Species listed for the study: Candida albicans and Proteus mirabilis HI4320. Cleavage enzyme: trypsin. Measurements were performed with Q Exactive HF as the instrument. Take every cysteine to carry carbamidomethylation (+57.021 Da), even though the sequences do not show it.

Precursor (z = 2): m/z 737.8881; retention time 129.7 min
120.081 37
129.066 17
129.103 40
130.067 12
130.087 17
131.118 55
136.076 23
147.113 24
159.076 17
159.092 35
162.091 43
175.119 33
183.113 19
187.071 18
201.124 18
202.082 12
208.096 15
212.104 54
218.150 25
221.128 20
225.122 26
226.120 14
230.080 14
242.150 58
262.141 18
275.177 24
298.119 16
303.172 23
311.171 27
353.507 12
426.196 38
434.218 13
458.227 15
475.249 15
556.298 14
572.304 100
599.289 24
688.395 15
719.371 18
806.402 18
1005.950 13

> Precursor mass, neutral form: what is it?
1473.762 Da, where the mass equals 2 times (m/z − 1.00728).

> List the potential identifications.
LQQWLSFPNVDK
How sure: 99%

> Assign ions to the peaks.
120.081 is imm. F; 129.103 is y1-H2O; 130.087 is y1-NH3; 147.113 is y1; 159.092 is imm. W; 225.122 is b2-NH3; 242.150 is b2; 262.141 is y2; 311.171 is internal PNV; 426.196 is internal PNVD; 458.227 is y4-NH3; 475.249 is y4; 572.304 is y5; 719.371 is y6; 806.402 is y7

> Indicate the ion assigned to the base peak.
m/z: 572.304 | Ion: y5 | Description: the last 5 residues (PNVDK), charge 1+

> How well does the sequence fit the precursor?
From the calculated m/z, 737.8881, an error of 0.0 ppm follows.

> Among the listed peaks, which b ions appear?
b2.

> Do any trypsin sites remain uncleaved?
None were missed.